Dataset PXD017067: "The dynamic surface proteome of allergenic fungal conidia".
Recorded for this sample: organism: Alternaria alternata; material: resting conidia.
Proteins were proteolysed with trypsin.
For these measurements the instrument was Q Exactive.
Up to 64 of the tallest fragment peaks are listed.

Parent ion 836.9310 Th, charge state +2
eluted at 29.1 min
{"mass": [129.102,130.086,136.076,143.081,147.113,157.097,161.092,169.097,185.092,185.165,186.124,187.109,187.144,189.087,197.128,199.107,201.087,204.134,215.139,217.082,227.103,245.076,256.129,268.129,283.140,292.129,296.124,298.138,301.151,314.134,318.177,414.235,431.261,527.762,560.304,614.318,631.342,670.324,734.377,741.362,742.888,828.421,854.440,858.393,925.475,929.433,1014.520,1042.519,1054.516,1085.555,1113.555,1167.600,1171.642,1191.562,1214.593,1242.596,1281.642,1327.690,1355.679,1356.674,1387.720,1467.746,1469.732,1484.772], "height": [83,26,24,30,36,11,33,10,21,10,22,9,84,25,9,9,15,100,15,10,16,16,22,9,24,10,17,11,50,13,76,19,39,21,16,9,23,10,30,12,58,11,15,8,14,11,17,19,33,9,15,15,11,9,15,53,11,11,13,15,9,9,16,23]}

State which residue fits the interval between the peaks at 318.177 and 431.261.
Spacing 113.084 -> leucine or isoleucine (L/I), residue mass 113.084.

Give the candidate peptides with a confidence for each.
  STPSEAERAIAELNGK (firm)

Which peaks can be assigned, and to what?
129.102 -> y1-H2O+; 130.086 -> y1-NH3+; 147.113 -> y1+; 157.097 -> int. PS-CO; 161.092 -> a2+; 185.092 -> int. PS; 186.124 -> y2-H2O+; 187.109 -> y2-NH3+; 189.087 -> b2+; 199.107 -> int. TP; 201.087 -> int. EA; 204.134 -> y2+; 217.082 -> int. SE; 268.129 -> b3-H2O+; 296.124 -> int. PSE-H2O; 301.151 -> y3-NH3+; 314.134 -> int. PSE; 318.177 -> y3+; 414.235 -> y4-NH3+; 431.261 -> y4+; 560.304 -> y5+; 614.318 -> y6-NH3+; 631.342 -> y6+; 734.377 -> y14-NH3++; 742.888 -> y14++; 828.421 -> p-NH3++; 858.393 -> b8+; 929.433 -> b9+; 1014.520 -> a10+; 1042.519 -> b10+; 1085.555 -> a11+; 1113.555 -> b11+; 1171.642 -> y11+; 1242.596 -> b12+; 1327.690 -> a13+; 1355.679 -> b13+; 1356.674 -> b13+ M+1; 1387.720 -> y13+; 1467.746 -> y14-NH3+; 1469.732 -> b14+; 1484.772 -> y14+

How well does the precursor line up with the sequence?
The calculated m/z equals 836.9287; accordingly, the error equals +2.8 ppm.

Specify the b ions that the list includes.
b2, b8, b9, b10, b11, b12, b13 and b14.